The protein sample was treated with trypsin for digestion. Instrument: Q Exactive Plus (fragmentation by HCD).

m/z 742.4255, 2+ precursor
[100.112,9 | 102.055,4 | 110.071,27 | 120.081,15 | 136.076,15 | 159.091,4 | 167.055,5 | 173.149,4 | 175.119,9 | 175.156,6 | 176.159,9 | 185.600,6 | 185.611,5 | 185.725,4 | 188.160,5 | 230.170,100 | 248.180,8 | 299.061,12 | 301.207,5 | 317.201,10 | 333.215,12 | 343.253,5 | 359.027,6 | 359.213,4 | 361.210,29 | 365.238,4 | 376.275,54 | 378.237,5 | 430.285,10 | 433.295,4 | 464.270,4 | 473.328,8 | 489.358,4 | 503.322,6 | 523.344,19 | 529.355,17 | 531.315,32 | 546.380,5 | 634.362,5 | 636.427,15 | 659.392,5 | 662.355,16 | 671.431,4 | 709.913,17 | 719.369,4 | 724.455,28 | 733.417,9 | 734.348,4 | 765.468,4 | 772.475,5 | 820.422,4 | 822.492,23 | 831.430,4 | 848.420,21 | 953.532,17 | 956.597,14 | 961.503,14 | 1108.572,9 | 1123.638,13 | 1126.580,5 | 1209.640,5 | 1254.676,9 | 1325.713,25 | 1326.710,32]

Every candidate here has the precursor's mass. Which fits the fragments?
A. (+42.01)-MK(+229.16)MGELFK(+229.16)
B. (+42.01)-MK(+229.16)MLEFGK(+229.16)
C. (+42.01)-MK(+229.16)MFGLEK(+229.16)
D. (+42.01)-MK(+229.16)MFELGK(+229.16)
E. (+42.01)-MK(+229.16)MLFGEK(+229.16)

A - (+42.01)-MK(+229.16)MGELFK(+229.16). Matched fragment ions of the b and y series: 11 for A, 7 for B, 6 for C, 8 for D and 6 for E.

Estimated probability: 99%
Explained peaks: whole tag 230.17 | y_1 376.28 | b_2 531.32 | y_5 822.49 | b_5 848.42 | y_2 523.34 | y_6 953.53 | b_3 662.36 | y_3 636.43 | imm F 120.08 | b_6 961.50 | b_7 1108.57 | precursor-H2O++ 733.42 | a_2 503.32 | a_3 634.36 | y_4 765.47 | imm E 102.06 | a_5 820.42